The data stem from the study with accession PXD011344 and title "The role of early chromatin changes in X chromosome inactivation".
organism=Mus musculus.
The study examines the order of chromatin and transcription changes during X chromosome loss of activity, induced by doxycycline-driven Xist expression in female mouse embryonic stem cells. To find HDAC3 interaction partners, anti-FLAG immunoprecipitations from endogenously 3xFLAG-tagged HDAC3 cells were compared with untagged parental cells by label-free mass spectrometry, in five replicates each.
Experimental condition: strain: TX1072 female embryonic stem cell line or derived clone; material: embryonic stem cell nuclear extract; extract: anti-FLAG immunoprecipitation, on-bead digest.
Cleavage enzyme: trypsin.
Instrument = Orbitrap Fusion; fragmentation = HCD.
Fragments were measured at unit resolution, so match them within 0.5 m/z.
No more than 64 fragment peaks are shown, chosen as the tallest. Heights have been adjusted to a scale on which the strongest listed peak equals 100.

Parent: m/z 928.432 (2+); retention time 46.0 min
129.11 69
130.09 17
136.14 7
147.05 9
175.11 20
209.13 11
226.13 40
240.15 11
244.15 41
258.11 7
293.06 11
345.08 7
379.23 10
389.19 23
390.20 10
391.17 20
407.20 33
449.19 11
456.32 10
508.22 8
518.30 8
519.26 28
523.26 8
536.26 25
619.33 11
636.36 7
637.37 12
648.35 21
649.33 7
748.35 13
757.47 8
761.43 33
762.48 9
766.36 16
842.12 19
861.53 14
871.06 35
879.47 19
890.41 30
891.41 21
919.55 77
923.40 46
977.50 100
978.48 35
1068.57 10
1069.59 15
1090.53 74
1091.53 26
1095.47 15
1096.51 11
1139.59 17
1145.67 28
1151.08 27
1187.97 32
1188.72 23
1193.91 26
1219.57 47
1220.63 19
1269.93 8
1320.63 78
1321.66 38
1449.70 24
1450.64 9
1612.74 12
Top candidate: DKYETELSELEQSER (high)
Modifications: none
Calculated monoisotopic mass: 1854.8483 Da
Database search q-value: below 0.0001
Protein match: Centrosomal protein of 131 kDa (Cep131, Q62036)
Position in protein: 908-922
Order not fixed by the main ion series: E11-Q12, S13-E14
Ion assignments: imm. Y = 136.14, y1 = 175.11, b2-H2O = 226.13, b2 = 244.15, a3 = 379.23, b3-H2O = 389.19, y3 = 391.17, b3 = 407.20, a4 = 508.22, b4-H2O = 518.30, y4 or b4-NH3 = 519.26, b4 = 536.26, b5-H2O = 619.33, b5 = 637.37, y5 = 648.35, y5 iso1 = 649.33, b6-H2O = 748.35, y6 = 761.43, y6 iso1 = 762.48, b6 = 766.36, y14++ = 871.06, b7 = 879.47, y7 = 890.41, y7 iso1 = 891.41, precursor-H2O++ = 919.55, y8 = 977.50, y8 iso1 = 978.48, y9 = 1090.53, y9 iso1 = 1091.53, b9 = 1095.47, b9 iso1 = 1096.51, y10 = 1219.57, y10 iso1 = 1220.63, y11 = 1320.63, y11 iso1 = 1321.66, y12 = 1449.70, y12 iso1 = 1450.64, y13 = 1612.74